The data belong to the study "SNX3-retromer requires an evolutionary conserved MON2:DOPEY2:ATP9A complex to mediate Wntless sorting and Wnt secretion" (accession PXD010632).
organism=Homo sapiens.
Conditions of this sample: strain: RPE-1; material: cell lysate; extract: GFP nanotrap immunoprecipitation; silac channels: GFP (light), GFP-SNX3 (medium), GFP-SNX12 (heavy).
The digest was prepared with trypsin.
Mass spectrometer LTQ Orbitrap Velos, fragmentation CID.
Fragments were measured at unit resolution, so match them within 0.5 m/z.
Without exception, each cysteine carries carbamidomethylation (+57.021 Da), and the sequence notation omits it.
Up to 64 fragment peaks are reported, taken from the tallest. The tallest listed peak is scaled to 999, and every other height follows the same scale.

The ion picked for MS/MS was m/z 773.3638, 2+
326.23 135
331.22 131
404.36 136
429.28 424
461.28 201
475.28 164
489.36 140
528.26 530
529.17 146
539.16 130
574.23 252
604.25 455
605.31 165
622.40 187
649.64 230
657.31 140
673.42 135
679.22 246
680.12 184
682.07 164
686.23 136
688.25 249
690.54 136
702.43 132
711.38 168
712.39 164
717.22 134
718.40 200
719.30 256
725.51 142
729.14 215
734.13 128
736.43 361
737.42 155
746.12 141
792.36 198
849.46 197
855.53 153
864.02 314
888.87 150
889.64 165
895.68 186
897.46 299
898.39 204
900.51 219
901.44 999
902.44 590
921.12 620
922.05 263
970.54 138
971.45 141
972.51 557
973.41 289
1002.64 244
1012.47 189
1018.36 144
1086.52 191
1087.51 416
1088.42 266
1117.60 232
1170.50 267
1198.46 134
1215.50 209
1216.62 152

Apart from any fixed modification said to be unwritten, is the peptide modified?
Yes, it bears a SILAC label on K13.

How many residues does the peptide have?
Length: 13 residues.

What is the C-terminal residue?
Lysine, written K.

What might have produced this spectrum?
  LGCQDAFPEVYDK[Label:2H(4)] 99%

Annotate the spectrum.
901.44 y7
902.44 y7 isotope
972.51 y8
528.26 y4
429.28 y3
1087.51 y9
973.41 y8 isotope
1088.42 y9 isotope
574.23 b5
1117.60 b10
1215.50 y10
792.36 b7
1216.62 y10 isotope
529.17 y4 isotope
1018.36 b9
657.31 y5
331.22 b3

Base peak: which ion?
m/z 901.44 is assigned as y7, that is, the last 7 residues (FPEVYDK), charge 1+.

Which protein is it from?
Delta(24)-sterol reductase (DHCR24, Q15392), residues 497 to 509.

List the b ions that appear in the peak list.
b3, b5, b7, b9 and b10.